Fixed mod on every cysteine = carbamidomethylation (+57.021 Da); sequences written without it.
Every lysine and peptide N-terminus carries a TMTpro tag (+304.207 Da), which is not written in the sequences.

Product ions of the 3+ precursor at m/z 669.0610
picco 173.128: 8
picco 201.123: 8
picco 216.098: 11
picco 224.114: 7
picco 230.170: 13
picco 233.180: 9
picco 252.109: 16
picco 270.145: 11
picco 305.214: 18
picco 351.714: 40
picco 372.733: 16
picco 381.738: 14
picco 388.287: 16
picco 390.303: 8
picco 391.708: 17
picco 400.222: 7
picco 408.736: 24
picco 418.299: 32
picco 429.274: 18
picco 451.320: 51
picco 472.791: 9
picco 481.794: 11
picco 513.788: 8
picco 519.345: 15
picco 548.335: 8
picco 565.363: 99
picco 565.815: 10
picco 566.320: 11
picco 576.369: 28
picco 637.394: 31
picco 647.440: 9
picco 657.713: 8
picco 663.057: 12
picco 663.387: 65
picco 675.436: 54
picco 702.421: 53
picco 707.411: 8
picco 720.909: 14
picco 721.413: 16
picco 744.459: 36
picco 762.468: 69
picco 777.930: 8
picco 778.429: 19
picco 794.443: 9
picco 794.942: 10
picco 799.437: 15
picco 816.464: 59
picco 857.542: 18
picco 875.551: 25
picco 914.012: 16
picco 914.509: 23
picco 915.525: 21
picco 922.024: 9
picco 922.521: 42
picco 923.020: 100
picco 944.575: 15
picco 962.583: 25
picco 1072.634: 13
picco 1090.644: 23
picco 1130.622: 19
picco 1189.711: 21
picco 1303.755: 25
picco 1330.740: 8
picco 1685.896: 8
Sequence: LTGVSISQVNHNK (confidence 99%)
Modifications: only the fixed ones; Error: -0.1 ppm; Backbone bonds with an ion: 12 of 12; Neutral mass: 2004.161 Da; Stretches of unproven order: none
Fragment assignments: 451.320 y1 | 565.363 y2 | 702.421 y3 | 351.714 y3²⁺ | 816.464 y4 | 408.736 y4²⁺ | 915.525 y5 | 1130.622 y7 | 565.815 y7²⁺ | 1330.740 y9 | 794.443 y12²⁺ | 418.299 b1 | 519.345 b2 | 576.369 b3 | 675.436 b4 | 762.468 b5 | 875.551 b6 | 962.583 b7 | 1090.644 b8 | 1189.711 b9 | 1303.755 b10 | 720.909 b11²⁺ | 777.930 b12²⁺ | 548.335 y2-NH3 | 799.437 y4-NH3 | 400.222 y4-NH3²⁺ | 513.788 y6-NH3²⁺ | 744.459 b5-H2O | 857.542 b6-H2O | 944.575 b7-H2O | 1072.634 b8-H2O | 390.303 a1 | 647.440 a4 | 663.057 precursor-H2O³⁺ | 663.387 precursor-NH3³⁺ | 173.128 internal SI-CO | 201.123 internal SI | 216.098 internal SQ | 224.114 internal NH-CO | 252.109 internal NH | 305.214 whole tag | 566.320 y7²⁺+i | 721.413 b11²⁺+i | 794.942 y12²⁺+i

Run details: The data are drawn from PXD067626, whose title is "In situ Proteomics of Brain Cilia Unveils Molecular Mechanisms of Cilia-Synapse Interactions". Taxon: Mus musculus. Sample conditions: extract: streptavidin-enriched biotinylated proteins; fraction: fraction 10. The digest was prepared with trypsin. How were the ions fragmented? By HCD.